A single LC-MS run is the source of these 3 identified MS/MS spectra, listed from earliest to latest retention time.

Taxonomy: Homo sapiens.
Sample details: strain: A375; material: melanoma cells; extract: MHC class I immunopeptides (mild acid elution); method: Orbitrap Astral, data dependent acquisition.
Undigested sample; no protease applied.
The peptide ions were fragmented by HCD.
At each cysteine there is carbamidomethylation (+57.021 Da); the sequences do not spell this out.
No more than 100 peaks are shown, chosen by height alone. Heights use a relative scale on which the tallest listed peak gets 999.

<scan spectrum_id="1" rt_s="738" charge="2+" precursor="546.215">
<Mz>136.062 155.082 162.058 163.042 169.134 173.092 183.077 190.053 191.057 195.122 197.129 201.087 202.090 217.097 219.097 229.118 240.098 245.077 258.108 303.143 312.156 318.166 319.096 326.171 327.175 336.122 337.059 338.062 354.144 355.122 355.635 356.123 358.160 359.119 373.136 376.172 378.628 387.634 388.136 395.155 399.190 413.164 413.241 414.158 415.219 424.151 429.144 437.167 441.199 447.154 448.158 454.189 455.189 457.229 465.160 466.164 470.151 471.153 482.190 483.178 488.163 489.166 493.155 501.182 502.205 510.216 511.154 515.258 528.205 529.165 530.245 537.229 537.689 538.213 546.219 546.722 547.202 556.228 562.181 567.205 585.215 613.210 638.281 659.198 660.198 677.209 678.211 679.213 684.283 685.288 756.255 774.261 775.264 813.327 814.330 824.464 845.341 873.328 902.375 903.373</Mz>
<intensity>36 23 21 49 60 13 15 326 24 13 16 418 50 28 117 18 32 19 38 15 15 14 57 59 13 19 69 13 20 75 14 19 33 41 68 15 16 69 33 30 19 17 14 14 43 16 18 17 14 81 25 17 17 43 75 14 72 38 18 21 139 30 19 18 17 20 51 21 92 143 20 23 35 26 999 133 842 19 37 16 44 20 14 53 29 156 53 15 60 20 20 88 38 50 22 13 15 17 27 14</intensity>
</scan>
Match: [Acetyl]-M[Oxidation]EQDDPVEA [0.99]
Explained intensity: 59%
Backbone bonds with an ion: 7 of 8
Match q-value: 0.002
Ions assigned:
546.219: prec++
201.087: y2-H2O
190.053: b1
677.209: b5
488.163: internal EQDD
546.722: prec++ 13C
219.097: y2
774.261: b6
447.154: b3
355.122: internal EQD-H2O
373.136: internal EQD
169.134: internal PV-CO
326.171: internal PVE
319.096: b2
659.198: b5-H2O
678.211: b5 13C
202.090: y2-H2O 13C
415.219: y4
359.119: internal QDD
775.264: b6 13C
258.108: internal EQ
562.181: b4
240.098: internal EQ-H2O
489.166: internal EQDD 13C
660.198: b5-H2O 13C
902.375: y8
448.158: b3 13C
191.057: b1 13C
162.058: a1
613.210: b5-CH4SO
530.245: y5
756.255: b6-H2O
356.123: internal EQD-H2O 13C
429.144: b3-H2O
229.118: internal VE
873.328: b7
197.129: internal PV
679.213: b5 13C2
312.156: internal DPV
845.341: a7
318.166: y3
441.199: internal DPVE
903.373: y8 13C
327.175: internal PVE 13C

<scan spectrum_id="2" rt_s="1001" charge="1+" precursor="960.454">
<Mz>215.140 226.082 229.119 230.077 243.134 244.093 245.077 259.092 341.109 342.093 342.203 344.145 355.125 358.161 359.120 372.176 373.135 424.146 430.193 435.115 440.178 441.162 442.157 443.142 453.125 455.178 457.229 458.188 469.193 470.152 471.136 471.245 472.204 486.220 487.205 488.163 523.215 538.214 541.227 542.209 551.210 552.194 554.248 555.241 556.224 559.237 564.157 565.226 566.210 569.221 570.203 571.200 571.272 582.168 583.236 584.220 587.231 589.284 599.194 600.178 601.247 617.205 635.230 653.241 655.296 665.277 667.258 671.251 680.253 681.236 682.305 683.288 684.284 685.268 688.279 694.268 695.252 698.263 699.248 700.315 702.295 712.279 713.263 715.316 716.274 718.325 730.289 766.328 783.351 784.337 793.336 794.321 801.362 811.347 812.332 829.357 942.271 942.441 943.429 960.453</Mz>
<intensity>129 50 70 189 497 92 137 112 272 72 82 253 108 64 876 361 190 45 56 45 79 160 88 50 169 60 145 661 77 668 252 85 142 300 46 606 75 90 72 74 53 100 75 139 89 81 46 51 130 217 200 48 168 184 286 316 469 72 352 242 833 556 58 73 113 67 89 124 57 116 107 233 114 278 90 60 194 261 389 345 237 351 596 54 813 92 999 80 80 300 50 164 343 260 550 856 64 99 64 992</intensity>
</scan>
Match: IEENDEVL [0.99]
Explained intensity: 54%
Backbone bonds with an ion: 6 of 7
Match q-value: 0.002
Ions assigned:
730.289: b6
960.453: prec
359.120: internal END
829.357: b7
601.247: b5
458.188: internal NDEV
488.163: internal EEND
713.263: b6-NH3
812.332: b7-NH3
243.134: b2
372.176: b3
712.279: b6-H2O
700.315: y6-H2O
801.362: a7
584.220: b5-NH3
486.220: b4
583.236: b5-H2O
341.109: internal END-H2O
811.347: b7-H2O
344.145: internal DEV
702.295: a6
373.135: internal EEN
571.272: y5-H2O
457.229: y4-H2O
215.140: a2
355.125: internal EEN-H2O
942.441: prec-H2O
718.325: y6
342.203: y3-H2O
469.193: b4-NH3
589.284: y5
943.429: prec-NH3

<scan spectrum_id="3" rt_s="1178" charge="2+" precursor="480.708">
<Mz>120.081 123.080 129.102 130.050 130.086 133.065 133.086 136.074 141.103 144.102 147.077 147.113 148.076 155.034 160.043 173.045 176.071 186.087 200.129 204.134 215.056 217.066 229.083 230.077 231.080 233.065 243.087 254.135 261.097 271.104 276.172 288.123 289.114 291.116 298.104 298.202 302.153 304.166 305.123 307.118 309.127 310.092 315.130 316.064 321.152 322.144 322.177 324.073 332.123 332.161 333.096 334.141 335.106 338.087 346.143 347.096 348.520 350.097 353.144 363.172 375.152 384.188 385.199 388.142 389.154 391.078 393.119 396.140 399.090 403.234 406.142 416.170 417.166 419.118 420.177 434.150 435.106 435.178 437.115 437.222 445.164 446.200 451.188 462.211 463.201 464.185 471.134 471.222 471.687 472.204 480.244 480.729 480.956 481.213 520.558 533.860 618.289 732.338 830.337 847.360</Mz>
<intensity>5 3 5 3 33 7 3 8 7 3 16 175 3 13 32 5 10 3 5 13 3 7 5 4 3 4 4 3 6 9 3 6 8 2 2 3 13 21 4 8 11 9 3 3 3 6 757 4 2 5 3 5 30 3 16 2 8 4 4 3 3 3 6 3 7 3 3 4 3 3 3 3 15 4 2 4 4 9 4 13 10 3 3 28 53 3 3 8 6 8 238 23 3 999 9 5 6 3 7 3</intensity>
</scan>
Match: [Acetyl]-ADNFSLHD [0.90]
Explained intensity: 2%
Backbone bonds with an ion: 6 of 7
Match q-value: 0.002
Ions assigned:
271.104: y2
471.222: y4
472.204: prec-NH3++
830.337: y7-NH3
618.289: y5
471.687: prec-H2O++
229.083: b2
120.081: immonium F
847.360: y7
732.338: y6
384.188: y3
315.130: a3